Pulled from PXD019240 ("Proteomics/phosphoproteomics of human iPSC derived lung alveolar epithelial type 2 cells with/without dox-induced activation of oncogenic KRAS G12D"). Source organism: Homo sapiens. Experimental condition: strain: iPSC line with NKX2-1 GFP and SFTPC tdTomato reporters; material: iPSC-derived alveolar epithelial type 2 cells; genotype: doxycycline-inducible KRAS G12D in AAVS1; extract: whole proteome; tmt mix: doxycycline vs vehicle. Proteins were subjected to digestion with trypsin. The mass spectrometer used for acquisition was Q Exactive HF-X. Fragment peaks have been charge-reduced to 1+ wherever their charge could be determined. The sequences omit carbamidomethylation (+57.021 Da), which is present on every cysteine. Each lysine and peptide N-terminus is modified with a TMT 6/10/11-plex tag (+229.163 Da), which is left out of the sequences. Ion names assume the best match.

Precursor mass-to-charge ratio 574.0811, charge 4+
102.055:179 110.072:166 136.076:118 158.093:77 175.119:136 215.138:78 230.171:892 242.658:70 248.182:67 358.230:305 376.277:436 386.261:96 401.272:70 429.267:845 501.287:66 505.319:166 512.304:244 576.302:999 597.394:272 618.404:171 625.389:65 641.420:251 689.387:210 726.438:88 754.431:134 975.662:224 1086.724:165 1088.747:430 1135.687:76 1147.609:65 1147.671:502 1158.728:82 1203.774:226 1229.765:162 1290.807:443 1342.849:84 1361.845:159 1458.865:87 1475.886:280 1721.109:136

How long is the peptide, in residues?
Peptide length = 14 residues.

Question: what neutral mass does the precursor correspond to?
From (m/z − 1.00728) × 4 we get 2292.295 Da.

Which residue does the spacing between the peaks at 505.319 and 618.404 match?
The residue matching the gap of 113.085 is leucine or isoleucine (L/I), residue mass 113.084.

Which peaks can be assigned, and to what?
y1 +K = 376.277, y2 +E = 505.319, y3 +L = 618.404, y4 +K = 975.662, y5 +I = 1088.747, y6 +D = 1203.774, y7 +S = 1290.807, y8 +A = 1361.845, y9 +N = 1475.886, b1 +Q = 358.230, b2 +A = 429.267, b3 +M[Oxidation] = 576.302, b4 +L = 689.387, y9-NH3 = 1458.865, b3-CH4SO = 512.304, b4-CH4SO = 625.389, b5-CH4SO = 754.431, a2 = 401.272, immonium E = 102.055, whole tag = 230.171

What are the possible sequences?
QAM[Oxidation]LENASDIKLEK
Posterior probability: 99%
Competing matches: none close

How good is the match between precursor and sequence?
The computed m/z is 574.0815; the error is therefore -0.6 ppm.